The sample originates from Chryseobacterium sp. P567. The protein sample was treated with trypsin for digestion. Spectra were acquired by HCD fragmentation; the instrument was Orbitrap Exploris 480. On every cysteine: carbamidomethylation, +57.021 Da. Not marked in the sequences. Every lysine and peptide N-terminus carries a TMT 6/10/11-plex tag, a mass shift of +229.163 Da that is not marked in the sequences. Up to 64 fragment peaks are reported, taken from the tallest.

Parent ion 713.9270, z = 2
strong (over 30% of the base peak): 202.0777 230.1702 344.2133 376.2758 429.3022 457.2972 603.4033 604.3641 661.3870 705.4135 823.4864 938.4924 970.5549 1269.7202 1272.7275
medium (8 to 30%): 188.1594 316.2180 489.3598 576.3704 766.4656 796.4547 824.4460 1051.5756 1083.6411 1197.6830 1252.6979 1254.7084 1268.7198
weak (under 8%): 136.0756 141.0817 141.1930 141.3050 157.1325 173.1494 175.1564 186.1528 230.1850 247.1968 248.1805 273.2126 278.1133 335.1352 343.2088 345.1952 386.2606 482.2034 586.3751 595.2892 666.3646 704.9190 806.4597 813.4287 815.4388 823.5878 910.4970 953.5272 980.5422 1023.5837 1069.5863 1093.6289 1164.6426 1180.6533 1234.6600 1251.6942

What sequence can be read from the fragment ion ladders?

Precursor record: m/z 713.9270 | charge 2+ | neutral mass 1425.839 Da.

The y ladder begins at 19.018 (water plus a proton) and is read from the C-terminus:
y1 376.2758: +357.2580 = K(+229.16)
y2 489.3598: +113.0840 = L/I
y3 603.4033: +114.0435 = N
y4 766.4656: +163.0623 = Y
y5 823.4864: +57.0208 = G
y6 970.5549: +147.0685 = F
y7 1083.6411: +113.0862 = L/I
From the last y ion to the intact peptide (MH+): 343.21 = N with the terminal +229.16

The b series is read from the N-terminus and starts from a proton (1.007):
b1 344.2133: +343.2060 = N with the terminal +229.16
b2 457.2972: +113.0839 = L/I
b3 604.3641: +147.0669 = F
b4 661.3870: +57.0229 = G
b5 824.4460: +163.0590 = Y
b6 938.4924: +114.0464 = N
b7 1051.5756: +113.0832 = L/I
Between the last b ion and the whole peptide (MH+ - H2O): 357.26 = K(+229.16)

Peptide matched to the spectrum: NLFGYNIK, computed mass 1425.839 Da. Caveat: nothing in these steps tells L from I.

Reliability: confident
What each peak is:
b1: 344.2133
whole tag: 230.1702
y6: 970.5549
y1: 376.2758
b2: 457.2972
y5: 823.4864
a2: 429.3022
b6: 938.4924
prec-NH3(2+): 705.4135
b3: 604.3641
y3: 603.4033
b4: 661.3870
y2: 489.3598
b5: 824.4460
y7: 1083.6411
b7: 1051.5756
a1: 316.2180
y4: 766.4656
a5: 796.4547
a3: 576.3704
a6: 910.4970
a7: 1023.5837
prec-H2O(2+): 704.9190
immonium Y: 136.0756
int(GYN): 335.1352
int(FGYN): 482.2034
y3-NH3: 586.3751
y6-NH3: 953.5272
y5-NH3: 806.4597
int(YN): 278.1133